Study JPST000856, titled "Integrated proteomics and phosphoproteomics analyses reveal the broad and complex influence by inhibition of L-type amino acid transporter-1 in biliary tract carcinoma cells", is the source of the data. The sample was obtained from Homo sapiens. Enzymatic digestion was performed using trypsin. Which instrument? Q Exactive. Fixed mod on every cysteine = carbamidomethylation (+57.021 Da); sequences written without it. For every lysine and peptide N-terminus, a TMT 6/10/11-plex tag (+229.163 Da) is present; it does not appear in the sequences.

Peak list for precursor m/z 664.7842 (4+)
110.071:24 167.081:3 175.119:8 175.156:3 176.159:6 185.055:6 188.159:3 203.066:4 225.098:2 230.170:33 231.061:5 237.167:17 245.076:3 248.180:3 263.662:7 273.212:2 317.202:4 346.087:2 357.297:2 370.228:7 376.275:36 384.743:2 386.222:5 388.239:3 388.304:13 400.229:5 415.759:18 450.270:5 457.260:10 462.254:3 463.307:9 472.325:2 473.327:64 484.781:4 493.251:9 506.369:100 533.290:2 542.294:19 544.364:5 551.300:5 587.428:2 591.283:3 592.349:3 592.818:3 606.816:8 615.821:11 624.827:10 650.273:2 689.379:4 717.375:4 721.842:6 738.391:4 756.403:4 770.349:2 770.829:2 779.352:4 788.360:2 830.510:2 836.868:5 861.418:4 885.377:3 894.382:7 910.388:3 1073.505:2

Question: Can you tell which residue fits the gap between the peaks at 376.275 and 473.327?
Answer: Taking the difference yields 97.052, in agreement with proline (P), residue mass 97.053.

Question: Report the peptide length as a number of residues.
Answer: 16 residues long.

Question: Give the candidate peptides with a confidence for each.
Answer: KQDS(+79.97)S(+79.97)DEDDDDDEAPK
Assignment confidence: very high, 99%
Alternative assignments: none

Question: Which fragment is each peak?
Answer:
376.28 → y1
473.33 → y2
237.17 → y2++
544.36 → y3
587.43 → b1
830.51 → b3
415.76 → b3++
450.27 → b4-H3PO4++
591.28 → b6-H3PO4++
770.83 → b9-H3PO4++
346.09 → internal DDD
230.17 → cleaved tag

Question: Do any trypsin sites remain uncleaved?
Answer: Yes, 1: after K1.